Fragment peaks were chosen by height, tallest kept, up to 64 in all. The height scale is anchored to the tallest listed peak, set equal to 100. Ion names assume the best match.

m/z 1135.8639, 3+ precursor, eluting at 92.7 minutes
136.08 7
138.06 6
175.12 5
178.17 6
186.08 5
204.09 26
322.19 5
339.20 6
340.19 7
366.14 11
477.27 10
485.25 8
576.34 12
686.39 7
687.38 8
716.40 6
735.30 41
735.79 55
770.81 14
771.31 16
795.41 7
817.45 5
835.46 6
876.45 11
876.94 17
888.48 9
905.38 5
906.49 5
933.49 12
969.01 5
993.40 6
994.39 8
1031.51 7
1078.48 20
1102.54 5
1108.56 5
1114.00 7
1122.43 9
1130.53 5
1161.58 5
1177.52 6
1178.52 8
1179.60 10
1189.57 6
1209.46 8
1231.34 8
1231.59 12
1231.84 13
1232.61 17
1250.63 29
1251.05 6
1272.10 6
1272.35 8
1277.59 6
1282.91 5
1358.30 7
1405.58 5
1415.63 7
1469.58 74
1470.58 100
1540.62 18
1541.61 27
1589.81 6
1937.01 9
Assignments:
mz,ion
136.08,immonium Y
175.12,y1
322.19,y2
340.19,int(PLQ(deam))
477.27,b4
485.25,y3
576.34,b5
687.38,int(PLQ(deam)YLA)
716.40,b7-H2O
735.30,y12^2
735.79,y12^2 13C
770.81,y13^2
771.31,y13^2 13C
817.45,b8-H2O
835.46,b8
888.48,b9-H2O
905.38,y7
906.49,b9
1078.48,y18^2
1108.56,b11
1114.00,y19^2
1122.43,y9
1161.58,b12-H2O
1179.60,b12
1209.46,y10
1232.61,b13-H2O
1250.63,b13
1405.58,y12-CH4SO
1415.63,y26^2
1469.58,y12
1470.58,y12 13C
1540.62,y13
1541.61,y13 13C
1589.81,b16
1937.01,b19
Proposed sequence: YTIVVSATASDAAPLQ(deam)YLAPYSGC(cam)SM(ox)GEYFR
Reliability: 90%
Not ruled out: none in contention
Chemical formula: C152H225N35O50S2
Matched intensity: 71%
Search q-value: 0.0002
Residues the ladder does not order: Y1-V4, S6-T8, S10-D11, P14-Q16, Y17-L18, P20-Y21, G23-C24, S25-E28

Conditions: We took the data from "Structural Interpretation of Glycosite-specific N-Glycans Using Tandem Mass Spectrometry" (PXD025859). Sample details: organism: Mus musculus; material: brain; treatment: sialidase. Digest: trypsin. Acquisition details: instrument Orbitrap Fusion Lumos, fragmentation HCD.